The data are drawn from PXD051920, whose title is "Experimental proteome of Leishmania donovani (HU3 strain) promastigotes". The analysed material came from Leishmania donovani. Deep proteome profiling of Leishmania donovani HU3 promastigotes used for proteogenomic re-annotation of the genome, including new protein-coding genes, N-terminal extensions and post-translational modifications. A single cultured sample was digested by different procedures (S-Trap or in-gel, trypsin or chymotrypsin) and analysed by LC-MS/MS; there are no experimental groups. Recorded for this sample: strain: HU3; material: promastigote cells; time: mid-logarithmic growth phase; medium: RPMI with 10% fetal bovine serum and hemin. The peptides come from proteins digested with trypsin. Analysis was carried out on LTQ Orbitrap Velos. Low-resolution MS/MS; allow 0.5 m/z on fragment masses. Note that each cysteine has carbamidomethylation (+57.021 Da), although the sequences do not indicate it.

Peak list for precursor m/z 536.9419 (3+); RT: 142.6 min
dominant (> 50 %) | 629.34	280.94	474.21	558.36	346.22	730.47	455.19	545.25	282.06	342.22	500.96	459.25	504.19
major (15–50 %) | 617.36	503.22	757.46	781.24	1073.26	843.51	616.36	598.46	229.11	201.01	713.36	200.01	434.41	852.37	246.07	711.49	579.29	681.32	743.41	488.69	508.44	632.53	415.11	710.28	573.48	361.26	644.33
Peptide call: AQSYEMAAQAVLGAAK (99%)
Elemental formula: C69H113N19O23S
Mass error: +3.8 ppm
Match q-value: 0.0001
Order taken from the database: A1-Q2, S3-E5, G13-K16
Peak assignments:
346.22 → y4
459.25 → y5
558.36 → y6
629.34 → y7
757.46 → y8
415.11 → y9++
200.01 → b2
579.29 → b5
710.28 → b6
781.24 → b7
852.37 → b8
632.53 → b12++